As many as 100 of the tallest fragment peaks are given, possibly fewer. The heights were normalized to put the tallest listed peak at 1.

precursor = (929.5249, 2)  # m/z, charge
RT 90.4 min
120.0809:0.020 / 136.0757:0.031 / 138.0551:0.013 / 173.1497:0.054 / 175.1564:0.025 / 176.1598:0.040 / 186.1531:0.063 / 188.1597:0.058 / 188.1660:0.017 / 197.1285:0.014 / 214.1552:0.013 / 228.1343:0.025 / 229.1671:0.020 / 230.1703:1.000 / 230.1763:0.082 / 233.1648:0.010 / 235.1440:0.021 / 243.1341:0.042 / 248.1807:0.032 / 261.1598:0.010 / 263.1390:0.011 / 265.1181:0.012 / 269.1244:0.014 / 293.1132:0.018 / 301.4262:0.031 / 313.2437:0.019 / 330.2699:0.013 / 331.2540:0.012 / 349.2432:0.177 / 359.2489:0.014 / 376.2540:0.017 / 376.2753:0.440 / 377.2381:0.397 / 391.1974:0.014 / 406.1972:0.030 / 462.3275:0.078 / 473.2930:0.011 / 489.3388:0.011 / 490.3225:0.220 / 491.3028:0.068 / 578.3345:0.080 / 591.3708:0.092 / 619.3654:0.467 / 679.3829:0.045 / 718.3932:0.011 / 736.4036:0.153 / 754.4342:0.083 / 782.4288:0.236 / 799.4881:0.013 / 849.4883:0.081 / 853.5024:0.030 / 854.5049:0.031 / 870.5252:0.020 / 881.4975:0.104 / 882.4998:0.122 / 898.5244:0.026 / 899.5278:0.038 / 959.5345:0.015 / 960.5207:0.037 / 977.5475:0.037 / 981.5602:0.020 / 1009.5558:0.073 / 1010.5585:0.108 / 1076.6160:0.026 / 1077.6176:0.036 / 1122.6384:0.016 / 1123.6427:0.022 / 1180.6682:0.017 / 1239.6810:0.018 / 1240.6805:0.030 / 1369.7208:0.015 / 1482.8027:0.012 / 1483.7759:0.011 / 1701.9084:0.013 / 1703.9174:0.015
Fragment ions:
m/z 120.0809: immonium F
m/z 136.0757: immonium Y
m/z 228.1343: int VQ
m/z 230.1703: intact tag
m/z 235.1440: int YV-CO
m/z 243.1341: int LE
m/z 263.1390: int YV
m/z 265.1181: int EY-CO
m/z 293.1132: int EY
m/z 349.2432: a1
m/z 359.2489: y1-NH3
m/z 376.2753: y1
m/z 377.2381: b1
m/z 391.1974: int YVQ
m/z 406.1972: int LEY
m/z 462.3275: a2
m/z 473.2930: y2-H2O
m/z 490.3225: b2
m/z 491.3028: y2
m/z 578.3345: y3
m/z 591.3708: a3
m/z 619.3654: b3
m/z 679.3829: y4
m/z 718.3932: y5-H2O
m/z 736.4036: y5
m/z 754.4342: a4
m/z 782.4288: b4
m/z 849.4883: y6
m/z 853.5024: a5
m/z 854.5049: a5 M+1
m/z 881.4975: b5
m/z 959.5345: y7-H2O
m/z 960.5207: y7-NH3
m/z 977.5475: y7
m/z 981.5602: a6
m/z 1009.5558: b6
m/z 1076.6160: y8
m/z 1122.6384: b7
m/z 1123.6427: b7 M+1
m/z 1239.6810: y9
Top candidate: [+229.1629]-FLEYVQLGTSDK[+229.1629] 0.99
PTMs: a TMT 6/10/11-plex tag on the N-terminus and a TMT 6/10/11-plex tag on K12; Chemical formula: C80[13C]8H138N16[15N]2O25; Calculated monoisotopic mass: 1857.0290 Da; Precursor error: +3.4 ppm; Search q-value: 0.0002; Protein match: SH3 and multiple ankyrin repeat domains protein 1 (Shank1, D3YZU1); Location: 183-194

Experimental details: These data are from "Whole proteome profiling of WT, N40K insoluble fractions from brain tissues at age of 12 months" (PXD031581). Organism of origin: Mus musculus. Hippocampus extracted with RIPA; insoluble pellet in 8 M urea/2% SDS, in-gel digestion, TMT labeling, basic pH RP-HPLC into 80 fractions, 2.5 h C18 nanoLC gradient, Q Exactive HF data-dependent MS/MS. Sample details: run type: fraction series; material: hippocampus; time: 12 months of age; extract: RIPA-insoluble fraction (8 M urea, 2% SDS); tmt mix: wild type and N40K transgenic; fraction: 25. Enzymatic digestion was performed using trypsin. Setup: Q Exactive HF, HCD.